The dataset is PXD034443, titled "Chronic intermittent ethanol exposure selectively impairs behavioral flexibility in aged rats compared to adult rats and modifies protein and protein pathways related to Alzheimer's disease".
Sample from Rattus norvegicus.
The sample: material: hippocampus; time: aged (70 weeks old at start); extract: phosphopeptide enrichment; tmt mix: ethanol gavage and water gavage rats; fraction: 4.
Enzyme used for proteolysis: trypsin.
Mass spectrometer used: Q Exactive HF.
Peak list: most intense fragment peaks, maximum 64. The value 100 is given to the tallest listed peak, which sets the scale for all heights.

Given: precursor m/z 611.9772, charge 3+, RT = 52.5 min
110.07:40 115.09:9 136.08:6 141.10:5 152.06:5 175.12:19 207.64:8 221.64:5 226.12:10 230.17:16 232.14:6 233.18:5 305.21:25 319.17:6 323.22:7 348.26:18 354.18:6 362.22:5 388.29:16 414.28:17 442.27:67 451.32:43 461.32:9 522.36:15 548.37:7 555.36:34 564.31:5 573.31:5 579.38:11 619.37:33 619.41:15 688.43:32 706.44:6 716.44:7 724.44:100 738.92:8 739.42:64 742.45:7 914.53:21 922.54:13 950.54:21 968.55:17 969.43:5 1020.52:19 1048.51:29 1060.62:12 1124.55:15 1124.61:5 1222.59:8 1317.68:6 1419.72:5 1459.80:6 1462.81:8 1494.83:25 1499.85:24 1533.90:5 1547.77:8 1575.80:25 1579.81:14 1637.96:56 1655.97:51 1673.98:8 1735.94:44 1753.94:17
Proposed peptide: [TMTpro]-RPPS[Phospho]PEPS[Phospho]AK[TMTpro]
Match probability: 99%
Formula: C62[13C]14H128N16[15N]4O27P2
Mass error: +0.7 ppm
Explained intensity: 27%
Backbone bonds with an ion: 4 of 9
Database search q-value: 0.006
Protein match: Spectrin beta chain (Sptbn1, A6JQC5)
Stretches of unproven order: P2-E6, P7-S8
Matched peaks: 305.21: tag ion, 451.32: y1, 461.32: b1, 522.36: y2, 688.43: y4-H3PO4, 724.44: b4-H3PO4, 914.53: y6-H3PO4, 950.54: b6-H3PO4, 1020.52: a6, 1048.51: b6